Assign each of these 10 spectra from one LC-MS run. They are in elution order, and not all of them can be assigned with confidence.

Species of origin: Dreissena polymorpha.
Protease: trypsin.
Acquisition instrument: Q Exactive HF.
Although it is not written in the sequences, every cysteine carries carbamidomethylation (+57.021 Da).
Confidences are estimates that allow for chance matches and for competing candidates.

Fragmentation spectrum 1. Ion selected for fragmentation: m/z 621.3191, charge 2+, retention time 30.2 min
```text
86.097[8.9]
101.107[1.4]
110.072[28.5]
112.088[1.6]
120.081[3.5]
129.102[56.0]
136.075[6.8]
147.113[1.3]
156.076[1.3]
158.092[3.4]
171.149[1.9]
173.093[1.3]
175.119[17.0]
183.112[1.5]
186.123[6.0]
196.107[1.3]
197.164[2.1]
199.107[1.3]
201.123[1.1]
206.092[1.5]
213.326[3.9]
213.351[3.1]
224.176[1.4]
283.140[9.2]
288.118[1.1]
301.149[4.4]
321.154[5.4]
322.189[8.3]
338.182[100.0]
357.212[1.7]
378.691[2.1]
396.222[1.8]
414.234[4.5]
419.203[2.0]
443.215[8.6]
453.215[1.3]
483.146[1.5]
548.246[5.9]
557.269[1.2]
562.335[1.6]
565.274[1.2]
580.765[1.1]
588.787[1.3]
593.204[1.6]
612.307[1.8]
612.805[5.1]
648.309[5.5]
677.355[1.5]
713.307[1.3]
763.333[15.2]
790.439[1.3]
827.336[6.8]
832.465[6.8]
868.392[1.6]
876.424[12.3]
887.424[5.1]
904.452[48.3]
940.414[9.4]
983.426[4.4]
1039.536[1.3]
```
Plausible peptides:
1. KLDEFRDYR | 90%
Peak assignments:
338.182	y2
904.452	b7
175.119	y1
86.097	imm(L/I)
443.215	y6 2+
136.075	imm(Y)
548.246	int. DEFR
321.154	y2-NH3
612.805	parent-NH3 2+
887.424	b7-NH3
983.426	y7-NH3
120.081	imm(F)
158.092	y1-NH3
378.691	y5 2+
419.203	int. FRD
612.307	parent-H2O 2+
357.212	b3
112.088	imm(R-NH3)
868.392	y6-NH3
224.176	b2-H2O
101.107	a1
557.269	y8 2+

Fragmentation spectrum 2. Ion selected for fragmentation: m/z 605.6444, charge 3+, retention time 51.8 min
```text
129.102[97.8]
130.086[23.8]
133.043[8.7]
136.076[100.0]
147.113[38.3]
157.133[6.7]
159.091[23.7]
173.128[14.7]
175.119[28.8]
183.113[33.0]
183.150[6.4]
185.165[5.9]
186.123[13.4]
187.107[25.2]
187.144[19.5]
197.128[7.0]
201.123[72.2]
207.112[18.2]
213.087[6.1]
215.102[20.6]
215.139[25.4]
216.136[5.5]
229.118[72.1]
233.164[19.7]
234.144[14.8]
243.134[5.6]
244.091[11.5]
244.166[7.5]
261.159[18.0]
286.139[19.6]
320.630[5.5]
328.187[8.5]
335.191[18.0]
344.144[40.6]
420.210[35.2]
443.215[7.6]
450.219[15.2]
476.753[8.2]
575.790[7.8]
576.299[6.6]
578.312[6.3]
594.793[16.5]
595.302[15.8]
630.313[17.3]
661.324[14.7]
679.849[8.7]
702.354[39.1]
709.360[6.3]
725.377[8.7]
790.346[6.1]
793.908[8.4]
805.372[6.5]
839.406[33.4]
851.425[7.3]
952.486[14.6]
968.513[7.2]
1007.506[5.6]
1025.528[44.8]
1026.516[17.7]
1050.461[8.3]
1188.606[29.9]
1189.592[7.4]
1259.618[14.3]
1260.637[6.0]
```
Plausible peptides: not identified

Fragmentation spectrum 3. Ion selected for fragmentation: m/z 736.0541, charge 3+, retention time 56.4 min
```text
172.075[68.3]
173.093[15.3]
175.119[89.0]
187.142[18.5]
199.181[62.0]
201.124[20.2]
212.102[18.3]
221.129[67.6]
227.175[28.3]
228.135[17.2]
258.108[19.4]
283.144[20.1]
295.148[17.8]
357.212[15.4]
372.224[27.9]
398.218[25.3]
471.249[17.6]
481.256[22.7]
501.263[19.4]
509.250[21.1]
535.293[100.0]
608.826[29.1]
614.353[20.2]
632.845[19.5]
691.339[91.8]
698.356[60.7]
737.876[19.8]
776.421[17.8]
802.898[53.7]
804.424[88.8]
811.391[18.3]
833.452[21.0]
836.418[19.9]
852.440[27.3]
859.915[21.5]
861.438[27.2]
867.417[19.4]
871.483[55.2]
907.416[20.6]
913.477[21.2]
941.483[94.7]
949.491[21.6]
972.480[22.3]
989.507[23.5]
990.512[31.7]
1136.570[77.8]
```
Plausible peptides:
1. LREYELHKFQEMVQQVK picked at isotope +1 | 99%
Peak assignments:
535.293	b8 2+
941.483	b7
691.339	b5
804.424	b6
1136.570	y9
802.898	b12 2+
990.512	y8 isotope
608.826	b9 2+
852.440	b13 2+
989.507	y8
972.480	y8-NH3
632.845	y10 2+
258.108	int. QE
471.249	b7 2+
228.135	int. VQ
357.212	y3-NH3

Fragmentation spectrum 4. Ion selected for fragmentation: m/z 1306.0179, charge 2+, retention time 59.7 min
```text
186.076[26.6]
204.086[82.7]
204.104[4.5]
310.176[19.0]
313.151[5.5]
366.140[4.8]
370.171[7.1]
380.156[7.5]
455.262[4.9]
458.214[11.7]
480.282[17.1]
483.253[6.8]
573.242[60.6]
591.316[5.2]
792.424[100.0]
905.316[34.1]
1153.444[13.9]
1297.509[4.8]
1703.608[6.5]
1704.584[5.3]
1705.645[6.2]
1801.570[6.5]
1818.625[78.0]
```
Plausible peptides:
1. RWDDGCDFTCTCEDPSQGLYK picked at isotope +1 | 90%
Peak assignments:
792.424	y7
1818.625	b14
573.242	b4
905.316	b7
310.176	y2
480.282	y4
1153.444	b9
458.214	b3
370.171	int. PSQG
483.253	int. PSQGL
1801.570	b14-NH3
313.151	int. PSQ
591.316	y5-NH3

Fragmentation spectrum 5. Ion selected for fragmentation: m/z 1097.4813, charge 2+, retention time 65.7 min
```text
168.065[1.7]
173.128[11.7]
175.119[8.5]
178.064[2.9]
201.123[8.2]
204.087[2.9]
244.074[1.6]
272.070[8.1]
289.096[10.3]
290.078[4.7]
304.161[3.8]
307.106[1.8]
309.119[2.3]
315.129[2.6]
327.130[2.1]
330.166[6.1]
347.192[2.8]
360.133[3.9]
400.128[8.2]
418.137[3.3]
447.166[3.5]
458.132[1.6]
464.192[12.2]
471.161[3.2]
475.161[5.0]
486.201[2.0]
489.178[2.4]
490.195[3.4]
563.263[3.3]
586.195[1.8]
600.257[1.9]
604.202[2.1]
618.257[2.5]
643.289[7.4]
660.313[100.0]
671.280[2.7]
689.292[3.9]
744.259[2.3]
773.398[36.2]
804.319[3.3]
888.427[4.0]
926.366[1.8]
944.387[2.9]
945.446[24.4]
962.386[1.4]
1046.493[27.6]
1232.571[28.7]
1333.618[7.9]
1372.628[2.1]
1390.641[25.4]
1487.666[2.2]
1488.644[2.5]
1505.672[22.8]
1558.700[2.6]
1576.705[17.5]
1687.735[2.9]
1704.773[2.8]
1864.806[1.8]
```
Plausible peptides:
1. SIECQADGTWTGDLPVCER | 75%
2. something unlisted | 25%
Peak assignments:
660.313	y5
773.398	y6
1232.571	y10
1046.493	y9
1390.641	y12
945.446	y8
1505.672	y13
1576.705	y14
464.192	y3
173.128	a2
289.096	int. CQ
175.119	y1
201.123	b2
400.128	int. ECQ-H2O
272.070	int. EC-H2O
1333.618	y11
643.289	y5-NH3
330.166	b3
475.161	int. CQAD
290.078	int. EC
888.427	y7
689.292	b6
360.133	int. CQA
304.161	y2
447.166	y3-NH3
490.195	b4
418.137	int. ECQ
804.319	b7
563.263	y4
1687.735	y15-NH3
1704.773	y15
671.280	b6-H2O
1558.700	y14-H2O
315.129	int. QAD
618.257	b5
1488.644	y13-NH3
489.178	int. ECQA
1487.666	y13-H2O
1372.628	y12-H2O
486.201	int. PVCE
1864.806	y16
962.386	b9

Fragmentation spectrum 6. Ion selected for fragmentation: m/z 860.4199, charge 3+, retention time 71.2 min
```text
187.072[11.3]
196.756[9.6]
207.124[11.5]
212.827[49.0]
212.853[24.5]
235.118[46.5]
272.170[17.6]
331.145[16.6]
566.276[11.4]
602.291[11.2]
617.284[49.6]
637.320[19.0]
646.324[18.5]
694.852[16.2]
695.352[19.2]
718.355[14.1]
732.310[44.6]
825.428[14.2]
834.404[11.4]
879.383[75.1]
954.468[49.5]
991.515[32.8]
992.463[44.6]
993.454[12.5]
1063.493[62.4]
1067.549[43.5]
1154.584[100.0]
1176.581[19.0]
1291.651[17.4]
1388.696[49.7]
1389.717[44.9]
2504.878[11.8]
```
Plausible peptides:
1. GEANGKM[Oxidation]VVTGAAAEIALFDACNPR picked at isotope +1 | 90%
Peak assignments:
879.383	y7
1063.493	y9
617.284	y5
732.310	y6
992.463	y8
1067.549	b12-CH4SO
1176.581	y10
637.320	b14 2+
272.170	y2
566.276	b12 2+
187.072	b2

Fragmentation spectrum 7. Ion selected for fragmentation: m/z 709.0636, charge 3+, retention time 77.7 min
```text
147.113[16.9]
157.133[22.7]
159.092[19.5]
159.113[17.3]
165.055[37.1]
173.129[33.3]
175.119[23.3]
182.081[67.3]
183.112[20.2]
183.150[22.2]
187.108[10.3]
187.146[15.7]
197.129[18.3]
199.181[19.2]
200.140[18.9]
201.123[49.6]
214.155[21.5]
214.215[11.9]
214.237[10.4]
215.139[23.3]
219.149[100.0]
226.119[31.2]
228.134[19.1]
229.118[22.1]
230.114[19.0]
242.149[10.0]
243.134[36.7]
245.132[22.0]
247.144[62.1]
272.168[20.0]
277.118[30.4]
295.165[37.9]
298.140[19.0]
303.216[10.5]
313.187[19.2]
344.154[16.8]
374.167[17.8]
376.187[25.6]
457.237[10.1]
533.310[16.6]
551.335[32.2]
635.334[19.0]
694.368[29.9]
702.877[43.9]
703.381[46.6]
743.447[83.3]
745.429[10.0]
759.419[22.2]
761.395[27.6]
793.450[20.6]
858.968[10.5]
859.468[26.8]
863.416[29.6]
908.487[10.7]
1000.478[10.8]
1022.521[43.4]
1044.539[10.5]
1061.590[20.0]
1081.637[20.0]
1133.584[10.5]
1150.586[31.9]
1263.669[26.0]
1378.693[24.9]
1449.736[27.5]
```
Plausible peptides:
1. KLTEYKNALTQNIQALLY picked at isotope +1 | 90%
Peak assignments:
182.081	y1
703.381	b12 2+ isotope
702.877	b12 2+
295.165	y2
694.368	b12-NH3 2+
859.468	b7-H2O
759.419	b13 2+
1061.590	b9
635.334	b5
858.968	b15 2+
745.429	y13 2+

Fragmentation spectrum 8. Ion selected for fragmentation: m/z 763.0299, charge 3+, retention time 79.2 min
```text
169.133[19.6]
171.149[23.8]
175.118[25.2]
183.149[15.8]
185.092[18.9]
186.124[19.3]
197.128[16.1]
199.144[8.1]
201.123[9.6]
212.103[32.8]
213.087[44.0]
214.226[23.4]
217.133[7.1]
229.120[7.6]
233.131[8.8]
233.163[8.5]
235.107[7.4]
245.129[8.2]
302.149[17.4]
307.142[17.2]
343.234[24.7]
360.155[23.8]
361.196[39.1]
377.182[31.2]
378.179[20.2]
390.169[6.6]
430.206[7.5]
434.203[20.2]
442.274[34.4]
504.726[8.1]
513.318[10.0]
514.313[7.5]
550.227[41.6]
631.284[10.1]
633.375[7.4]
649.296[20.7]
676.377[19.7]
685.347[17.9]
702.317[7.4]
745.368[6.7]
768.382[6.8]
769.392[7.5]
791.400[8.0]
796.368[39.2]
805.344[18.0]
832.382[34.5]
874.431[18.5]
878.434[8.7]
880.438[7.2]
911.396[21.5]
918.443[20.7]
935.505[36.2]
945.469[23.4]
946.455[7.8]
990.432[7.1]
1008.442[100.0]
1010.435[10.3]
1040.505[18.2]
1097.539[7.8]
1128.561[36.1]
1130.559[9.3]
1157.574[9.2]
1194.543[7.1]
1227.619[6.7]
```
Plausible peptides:
1. GKLDEAAM[Oxidation]IFSVPDFVGDACK picked at isotope +1 | 99%
Peak assignments:
1008.442	y9
550.227	y5
796.368	y7
832.382	b8
360.155	int. PDF
945.469	b9
911.396	y8
649.296	y6
378.179	y3
186.124	b2
685.347	b7
307.142	y2
631.284	y6-H2O
504.726	y9 2+
1194.543	y11
990.432	y9-H2O
768.382	b8-CH4SO
390.169	y7-NH3 2+

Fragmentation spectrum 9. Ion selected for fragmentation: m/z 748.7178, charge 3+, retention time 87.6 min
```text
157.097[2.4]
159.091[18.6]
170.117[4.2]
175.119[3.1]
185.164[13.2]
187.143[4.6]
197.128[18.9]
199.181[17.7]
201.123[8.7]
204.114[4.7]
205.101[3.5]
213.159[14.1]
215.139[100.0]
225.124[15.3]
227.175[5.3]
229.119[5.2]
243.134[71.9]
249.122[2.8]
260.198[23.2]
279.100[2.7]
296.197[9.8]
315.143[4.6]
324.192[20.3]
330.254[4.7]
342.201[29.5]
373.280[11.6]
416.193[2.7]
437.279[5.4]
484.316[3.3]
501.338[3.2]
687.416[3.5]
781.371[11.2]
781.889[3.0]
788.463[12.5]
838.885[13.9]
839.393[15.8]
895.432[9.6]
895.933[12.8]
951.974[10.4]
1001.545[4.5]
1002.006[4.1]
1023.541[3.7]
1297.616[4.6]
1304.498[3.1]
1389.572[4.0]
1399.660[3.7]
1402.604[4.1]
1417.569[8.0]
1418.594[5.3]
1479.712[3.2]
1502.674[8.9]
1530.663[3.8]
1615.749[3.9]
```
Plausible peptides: unidentified

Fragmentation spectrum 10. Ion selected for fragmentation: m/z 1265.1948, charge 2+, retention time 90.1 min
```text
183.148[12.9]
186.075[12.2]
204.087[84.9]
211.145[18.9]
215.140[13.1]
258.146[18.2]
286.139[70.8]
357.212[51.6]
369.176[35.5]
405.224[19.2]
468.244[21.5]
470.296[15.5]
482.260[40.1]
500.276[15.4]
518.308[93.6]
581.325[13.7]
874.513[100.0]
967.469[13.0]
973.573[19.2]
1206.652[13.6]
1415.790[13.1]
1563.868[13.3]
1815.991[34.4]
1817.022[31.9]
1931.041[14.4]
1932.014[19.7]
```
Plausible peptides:
1. DGILTVDGPVFSNQLVPAHVLPIQ | 90%
Peak assignments:
874.513	y8
518.308	int. PAHVL
286.139	b3
357.212	y3
482.260	b5-H2O
369.176	int. VDGP
1815.991	y17
973.573	y9
405.224	int. VPAH
211.145	int. LP
258.146	a3
470.296	y4
500.276	b5
1931.041	y18
581.325	b6-H2O
1415.790	y13
215.140	int. LT
183.148	int. LP-CO